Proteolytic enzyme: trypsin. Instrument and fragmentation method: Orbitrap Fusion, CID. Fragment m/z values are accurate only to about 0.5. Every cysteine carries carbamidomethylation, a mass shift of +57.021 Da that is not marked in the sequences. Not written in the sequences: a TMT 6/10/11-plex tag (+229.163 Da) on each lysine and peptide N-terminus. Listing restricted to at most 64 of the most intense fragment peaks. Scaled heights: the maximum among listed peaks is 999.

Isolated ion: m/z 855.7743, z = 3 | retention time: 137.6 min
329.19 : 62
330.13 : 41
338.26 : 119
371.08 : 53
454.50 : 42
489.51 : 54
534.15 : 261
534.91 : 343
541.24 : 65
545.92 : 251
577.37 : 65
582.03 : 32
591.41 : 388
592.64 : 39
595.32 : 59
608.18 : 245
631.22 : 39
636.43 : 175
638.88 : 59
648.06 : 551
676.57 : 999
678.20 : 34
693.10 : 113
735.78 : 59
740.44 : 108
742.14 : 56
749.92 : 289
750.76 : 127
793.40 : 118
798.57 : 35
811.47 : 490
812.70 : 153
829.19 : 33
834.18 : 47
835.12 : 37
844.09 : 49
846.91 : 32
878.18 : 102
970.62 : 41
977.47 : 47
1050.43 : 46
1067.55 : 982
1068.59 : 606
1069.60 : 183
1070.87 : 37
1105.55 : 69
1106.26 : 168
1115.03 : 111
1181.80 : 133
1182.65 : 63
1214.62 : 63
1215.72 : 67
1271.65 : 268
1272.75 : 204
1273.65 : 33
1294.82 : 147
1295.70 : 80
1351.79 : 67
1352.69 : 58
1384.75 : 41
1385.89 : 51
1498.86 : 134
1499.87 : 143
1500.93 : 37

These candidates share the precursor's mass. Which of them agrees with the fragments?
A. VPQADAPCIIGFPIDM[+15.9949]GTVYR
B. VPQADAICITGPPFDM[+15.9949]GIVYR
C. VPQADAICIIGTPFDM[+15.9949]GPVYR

Choice A (VPQADAPCIIGFPIDM[+15.9949]GTVYR).

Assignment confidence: almost certain
Explained peaks: 338.26 -> y2, 595.32 -> y5, 970.62 -> y8, 1067.55 -> y9, 1214.62 -> y10, 608.18 -> y10^2, 1271.65 -> y11, 636.43 -> y11^2, 1384.75 -> y12, 693.10 -> y12^2, 878.18 -> y15^2, 1070.87 -> y19^2, 329.19 -> b1, 740.44 -> b5, 811.47 -> b6, 1181.80 -> b9, 591.41 -> b9^2, 1294.82 -> b10, 648.06 -> b10^2, 1351.79 -> b11, 676.57 -> b11^2, 1498.86 -> b12, 798.57 -> b13^2, 1115.03 -> b19^2, 577.37 -> y5-18, 793.40 -> b6-18, 638.88 -> b10-18^2, 1182.65 -> b9 isotope, 1272.75 -> y11 isotope, 1295.70 -> b10 isotope, 1352.69 -> b11 isotope, 1499.87 -> b12 isotope